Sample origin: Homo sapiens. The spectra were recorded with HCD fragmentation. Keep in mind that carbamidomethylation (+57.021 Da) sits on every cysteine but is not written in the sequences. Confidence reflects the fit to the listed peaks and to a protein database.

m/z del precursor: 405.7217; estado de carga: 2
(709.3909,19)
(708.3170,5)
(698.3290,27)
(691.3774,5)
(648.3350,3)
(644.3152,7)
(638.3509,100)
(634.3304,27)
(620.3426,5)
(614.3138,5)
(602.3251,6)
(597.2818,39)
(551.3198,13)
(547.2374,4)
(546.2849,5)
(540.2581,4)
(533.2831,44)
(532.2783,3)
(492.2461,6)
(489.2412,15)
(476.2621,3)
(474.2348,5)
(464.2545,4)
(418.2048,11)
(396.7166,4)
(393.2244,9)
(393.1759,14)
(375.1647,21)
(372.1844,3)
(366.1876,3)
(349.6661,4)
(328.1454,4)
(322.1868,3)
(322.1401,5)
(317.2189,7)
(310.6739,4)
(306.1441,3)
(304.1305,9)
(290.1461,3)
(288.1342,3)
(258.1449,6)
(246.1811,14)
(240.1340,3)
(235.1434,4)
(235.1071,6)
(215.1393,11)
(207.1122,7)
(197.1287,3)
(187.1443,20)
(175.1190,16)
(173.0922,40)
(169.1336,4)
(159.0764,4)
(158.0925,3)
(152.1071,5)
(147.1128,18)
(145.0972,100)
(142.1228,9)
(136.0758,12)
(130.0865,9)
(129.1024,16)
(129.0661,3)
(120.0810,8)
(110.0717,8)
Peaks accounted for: y1 (147.1128), y2 (246.1811), y3 (317.2189), y5 (551.3198), y6 (638.3509), y7 (709.3909), b2 (173.0922), y1-H2O (129.1024), y1-NH3 (130.0865), y6-H2O (620.3426), y6-H2O^2 (310.6739), y7-H2O (691.3774), a2 (145.0972), precursor-H2O^2 (396.7166), int(AS) (159.0764), int(SF-CO) (207.1122), int(SF) (235.1071), int(SAV-H2O) (240.1340), int(SAV) (258.1449), int(ASF-H2O) (288.1342), int(SFS-H2O) (304.1305), int(ASF) (306.1441), int(SFS) (322.1401), int(ASFS) (393.1759), immonium F (120.0810)
Potential peptides:
1. TASFSAVK, probability 0.99
Mods: none
Chemical formula: C36H59N9O12
Intensity explained: 53%
Neutral mass: 809.429 Da
Residues whose order the peaks leave open: F4-S5